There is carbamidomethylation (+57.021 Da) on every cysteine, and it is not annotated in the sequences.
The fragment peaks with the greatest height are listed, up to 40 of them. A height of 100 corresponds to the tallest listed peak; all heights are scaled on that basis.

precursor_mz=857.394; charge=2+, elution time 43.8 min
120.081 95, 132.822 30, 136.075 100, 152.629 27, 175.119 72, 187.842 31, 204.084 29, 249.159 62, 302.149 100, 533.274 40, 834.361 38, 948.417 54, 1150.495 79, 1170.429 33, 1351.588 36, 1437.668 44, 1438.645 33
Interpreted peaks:
136.075: immonium Y
175.119: y1
249.159: a2
533.274: y4
834.361: y7
948.417: y8
1150.495: y9
1437.668: y12
1438.645: b12
First choice: IYSSLW[Oxidation]NADDWATR, 0.90
Mods: oxidation on W6
Formula: C77H108N20O25
Explained intensity: 58%

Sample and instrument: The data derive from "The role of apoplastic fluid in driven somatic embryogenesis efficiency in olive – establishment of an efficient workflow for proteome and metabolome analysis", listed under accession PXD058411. The origin of the sample is Olea europaea subsp. europaea. The study develops a workflow to analyse proteins and metabolites secreted by olive embryogenic cultures into their liquid conditioned medium, to explore factors affecting somatic embryogenesis competence. Secreted proteins were concentrated by lyophilization, precipitated, and identified by LC-MS/MS, while metabolites were profiled by NMR against fresh control medium. Recorded for this sample: strain: cultivar Galega vulgar, embryogenic line; material: conditioned culture medium (secretome). The proteins had been digested by trypsin. The experiment used Orbitrap Exploris 240 as its mass spectrometer.